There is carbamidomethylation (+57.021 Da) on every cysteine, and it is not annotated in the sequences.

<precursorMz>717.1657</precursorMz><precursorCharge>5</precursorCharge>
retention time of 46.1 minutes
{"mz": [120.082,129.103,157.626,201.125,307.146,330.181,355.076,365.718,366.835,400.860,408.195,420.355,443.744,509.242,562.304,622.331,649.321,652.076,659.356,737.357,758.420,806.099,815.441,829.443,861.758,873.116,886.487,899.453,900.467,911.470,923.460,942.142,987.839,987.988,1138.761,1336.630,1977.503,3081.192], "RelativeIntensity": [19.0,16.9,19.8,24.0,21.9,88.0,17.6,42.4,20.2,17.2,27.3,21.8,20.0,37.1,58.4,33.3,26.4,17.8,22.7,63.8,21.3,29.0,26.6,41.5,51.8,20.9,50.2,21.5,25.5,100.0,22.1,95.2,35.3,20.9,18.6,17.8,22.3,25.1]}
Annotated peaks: y1-H2O at 129.103; y2 at 307.146; b5++ at 330.181; y3 at 408.195; b8++ at 443.744; y4 at 509.242; b4 at 562.304; y5 at 622.331; b5 at 659.356; y6 at 737.357; b6 at 758.420; b7 at 815.441; b23+++ at 829.443; y23+++ at 861.758; b24+++ at 873.116; b8 at 886.487; y24+++ at 899.453; b25+++ at 911.470; y26+++ at 942.142
Possible sequences:
* LRYEPVGALGAQLRHERPQGDAAMDIDLTTCK, probable
Mods: only the fixed ones; Mass error: +1.2 ppm; Share of listed intensity explained: 65%; Observed mass: 3580.792 Da

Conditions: The sample under study is from Trichoplusia ni. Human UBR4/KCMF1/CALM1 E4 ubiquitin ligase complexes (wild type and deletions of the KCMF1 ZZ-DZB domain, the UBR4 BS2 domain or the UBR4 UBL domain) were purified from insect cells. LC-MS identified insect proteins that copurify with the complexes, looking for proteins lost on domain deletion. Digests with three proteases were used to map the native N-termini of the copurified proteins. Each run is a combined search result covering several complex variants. Proteins were digested with trypsin. Measured on Orbitrap Exploris 480 (HCD).